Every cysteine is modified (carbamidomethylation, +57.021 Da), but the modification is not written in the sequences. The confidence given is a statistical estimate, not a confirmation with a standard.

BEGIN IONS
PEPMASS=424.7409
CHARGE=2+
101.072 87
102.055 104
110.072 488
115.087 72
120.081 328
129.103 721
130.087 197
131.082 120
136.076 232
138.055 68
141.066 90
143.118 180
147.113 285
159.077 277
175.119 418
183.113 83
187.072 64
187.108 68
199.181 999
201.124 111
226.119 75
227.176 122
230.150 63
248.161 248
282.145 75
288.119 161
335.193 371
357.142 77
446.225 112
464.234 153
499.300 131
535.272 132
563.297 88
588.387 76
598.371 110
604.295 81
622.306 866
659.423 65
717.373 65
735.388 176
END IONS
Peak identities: 147.113 = y1; 248.161 = y2; 335.193 = y3; 464.234 = y4; 535.272 = y5; 622.306 = y6; 735.388 = y7; 227.176 = b2; 129.103 = y1-H2O; 130.087 = y1-NH3; 230.150 = y2-H2O; 446.225 = y4-H2O; 604.295 = y6-H2O; 717.373 = y7-H2O; 199.181 = a2; 131.082 = internal SA-CO; 141.066 = internal SA-H2O; 159.077 = internal SA; 183.113 = internal LS-H2O; 201.124 = internal LS; 288.119 = internal SAE; 102.055 = imm E
Suggested sequence: LLSAESTK, 99%
Calculated mass: 847.4651 Da
Error: +2.5 ppm
Share of listed intensity explained: 67%
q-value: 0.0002
From protein: Aldose reductase (gcy-3, Q7RY53)
Stretches of unproven order: none

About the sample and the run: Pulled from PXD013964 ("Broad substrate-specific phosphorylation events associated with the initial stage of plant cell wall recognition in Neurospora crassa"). Sample from Neurospora crassa. Conditions of this sample: strain: FGSC 2489; genotype: wild type; medium: Vogel's salts, pre-grown on 2% sucrose; treatment: D-galacturonic acid + L-rhamnose; dose: 1 mM each; time: 2 minute. Protease used: trypsin. The data come from Q Exactive.